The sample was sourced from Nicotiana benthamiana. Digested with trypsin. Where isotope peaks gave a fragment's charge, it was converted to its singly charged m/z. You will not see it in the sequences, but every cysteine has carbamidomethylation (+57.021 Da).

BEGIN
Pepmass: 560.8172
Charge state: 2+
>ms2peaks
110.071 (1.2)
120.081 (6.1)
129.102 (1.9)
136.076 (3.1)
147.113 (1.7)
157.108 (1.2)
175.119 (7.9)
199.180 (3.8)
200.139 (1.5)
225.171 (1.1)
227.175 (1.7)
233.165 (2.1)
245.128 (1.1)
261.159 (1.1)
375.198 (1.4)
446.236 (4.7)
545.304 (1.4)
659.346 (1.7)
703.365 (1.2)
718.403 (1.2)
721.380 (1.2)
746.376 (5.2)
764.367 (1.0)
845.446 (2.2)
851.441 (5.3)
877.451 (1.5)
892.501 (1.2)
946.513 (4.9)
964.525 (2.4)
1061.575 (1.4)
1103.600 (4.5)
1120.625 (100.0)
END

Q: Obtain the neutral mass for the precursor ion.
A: 1119.620 Da, calculated as (m/z − 1.00728) × 2.

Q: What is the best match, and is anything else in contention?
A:
#1 RIPFGFIDR: 0.99

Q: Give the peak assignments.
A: 120.08 (immonium F); 157.11 (y1-H2O); 175.12 (y1); 718.40 (b6); 851.44 (y7); 946.51 (b8); 964.53 (y8); 1120.63 (precursor)

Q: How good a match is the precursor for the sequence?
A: Theoretical m/z = 560.8167, thus error = +0.8 ppm.

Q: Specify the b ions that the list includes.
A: b6 and b8.